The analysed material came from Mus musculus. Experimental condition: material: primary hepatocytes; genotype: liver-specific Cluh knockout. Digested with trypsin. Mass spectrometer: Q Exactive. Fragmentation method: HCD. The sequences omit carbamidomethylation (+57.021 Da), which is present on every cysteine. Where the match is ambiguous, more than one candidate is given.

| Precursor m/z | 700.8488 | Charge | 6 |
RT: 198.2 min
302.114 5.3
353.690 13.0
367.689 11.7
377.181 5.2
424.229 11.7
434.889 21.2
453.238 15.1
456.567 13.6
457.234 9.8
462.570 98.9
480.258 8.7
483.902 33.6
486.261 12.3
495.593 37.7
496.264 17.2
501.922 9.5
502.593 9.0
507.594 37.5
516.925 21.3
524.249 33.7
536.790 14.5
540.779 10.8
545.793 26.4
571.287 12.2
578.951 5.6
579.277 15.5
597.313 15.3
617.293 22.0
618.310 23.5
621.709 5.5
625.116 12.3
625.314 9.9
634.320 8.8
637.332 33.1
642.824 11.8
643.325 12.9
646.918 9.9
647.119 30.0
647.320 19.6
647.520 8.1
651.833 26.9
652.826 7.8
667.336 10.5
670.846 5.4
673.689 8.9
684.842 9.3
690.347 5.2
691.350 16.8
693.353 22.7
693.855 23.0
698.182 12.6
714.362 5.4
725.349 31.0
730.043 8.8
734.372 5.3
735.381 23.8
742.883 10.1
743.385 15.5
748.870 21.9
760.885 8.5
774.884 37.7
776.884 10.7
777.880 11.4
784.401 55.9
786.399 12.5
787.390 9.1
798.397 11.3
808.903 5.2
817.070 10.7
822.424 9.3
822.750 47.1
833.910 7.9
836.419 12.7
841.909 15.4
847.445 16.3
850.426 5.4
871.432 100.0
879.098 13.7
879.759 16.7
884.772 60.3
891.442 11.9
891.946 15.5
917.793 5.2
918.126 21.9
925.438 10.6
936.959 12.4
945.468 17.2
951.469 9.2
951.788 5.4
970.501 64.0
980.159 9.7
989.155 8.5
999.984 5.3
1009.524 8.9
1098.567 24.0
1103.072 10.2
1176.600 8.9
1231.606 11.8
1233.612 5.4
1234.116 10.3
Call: RNPQTHLKDPDM(+15.99)VWDFWSLRPESLHQVSFLFSDR
Match confidence: 99%
Alternative assignments: n/a
Modified residues: oxidation on M12 | Chemical formula: C190H279N53O54S | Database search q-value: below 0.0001
Fragment assignments: 302.114: int(WD), 367.689: b6++, 377.181: y3, 424.229: b7++, 434.889: b11+++, 480.258: int(QTHL), 483.902: b12+++, 496.264: b4, 516.925: b13+++, 524.249: y4, 536.790: b9-H2O++, 540.779: y9-H2O++, 545.793: b9++, 578.951: b14+++, 597.313: b5, 617.293: b15+++, 618.310: y10++, 637.332: y5, 642.824: b11-H2O++, 643.325: b11-NH3++, 651.833: b11++, 725.349: b12++, 734.372: b6, 735.381: y18+++, 774.884: b13++, 784.401: y6, 822.750: y20+++, 871.432: y7, 884.772: y21+++, 917.793: y22+++, 925.438: b15++, 951.469: b23+++, 970.501: y8, 989.155: b24+++, 1009.524: y17++, 1098.567: y9, 1233.612: y20++, 1234.116: y20++ iso1